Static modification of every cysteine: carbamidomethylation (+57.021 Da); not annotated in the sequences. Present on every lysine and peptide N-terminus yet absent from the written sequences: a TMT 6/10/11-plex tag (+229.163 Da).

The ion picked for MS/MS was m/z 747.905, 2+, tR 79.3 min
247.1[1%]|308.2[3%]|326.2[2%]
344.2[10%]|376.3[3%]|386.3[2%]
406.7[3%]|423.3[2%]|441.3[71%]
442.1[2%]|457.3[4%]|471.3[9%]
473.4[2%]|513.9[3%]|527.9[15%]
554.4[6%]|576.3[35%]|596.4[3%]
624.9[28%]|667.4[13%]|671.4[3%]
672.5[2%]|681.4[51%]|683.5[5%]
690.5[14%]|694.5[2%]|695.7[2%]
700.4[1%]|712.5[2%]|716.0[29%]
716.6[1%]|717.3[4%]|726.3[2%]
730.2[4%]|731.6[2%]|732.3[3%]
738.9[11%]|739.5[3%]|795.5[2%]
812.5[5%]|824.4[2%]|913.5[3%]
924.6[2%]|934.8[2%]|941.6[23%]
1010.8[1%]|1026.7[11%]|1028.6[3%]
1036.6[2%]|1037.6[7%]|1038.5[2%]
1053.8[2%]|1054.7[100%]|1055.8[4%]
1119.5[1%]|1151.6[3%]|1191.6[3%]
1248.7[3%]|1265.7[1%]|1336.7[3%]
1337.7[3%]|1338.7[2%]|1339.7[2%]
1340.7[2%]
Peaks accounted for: 344.2 is y(3) +PLD, 441.3 is y(4) +P, 386.3 is b(1) +R, 457.3 is b(2) +A, 471.3 is b(6)^2, 1054.7 is b(7) +L, 527.9 is b(7)^2, 1151.6 is b(8) +P, 576.3 is b(8)^2, 1248.7 is b(9) +P, 624.9 is b(9)^2, 681.4 is b(10)^2 +L, 326.2 is y(3)-18, 423.3 is y(4)-18, 1036.6 is b(7)-18, 1037.6 is b(7)-17, 913.5 is a(6), 1026.7 is a(7), 941.6 is b(6) or y(8), 738.9 is precursor-18^2, 442.1 is y(4) iso1, 1055.8 is b(7) iso1
Best match: RAPEEELPPLD [98%]
Modified residues: only the fixed ones
Formula: C63[13C]4H108N15[15N]O22
Calculated monoisotopic mass: 1493.7929 Da
Share of listed intensity explained: 72%
Bonds covered: 7 of 10
Species: Homo sapiens
Stretches of unproven order: P3-E6

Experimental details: Source organism: Homo sapiens. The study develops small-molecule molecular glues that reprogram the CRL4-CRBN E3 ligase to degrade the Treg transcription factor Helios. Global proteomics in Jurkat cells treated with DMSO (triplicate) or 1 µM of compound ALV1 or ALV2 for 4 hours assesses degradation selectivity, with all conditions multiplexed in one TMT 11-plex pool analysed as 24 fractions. Sample conditions: run type: fraction series; strain: Jurkat; material: cells; health: T-cell acute lymphoblastic leukemia cell line; time: 4 hours; tmt channels: vehicle (DMSO) x3, ALV1 1 µM, ALV2 1 µM; fraction: 24. Proteins were cut into peptides with trypsin. Note that the data were acquired on Orbitrap Fusion Lumos with CID fragmentation. Low-resolution MS/MS; allow 0.5 m/z on fragment masses.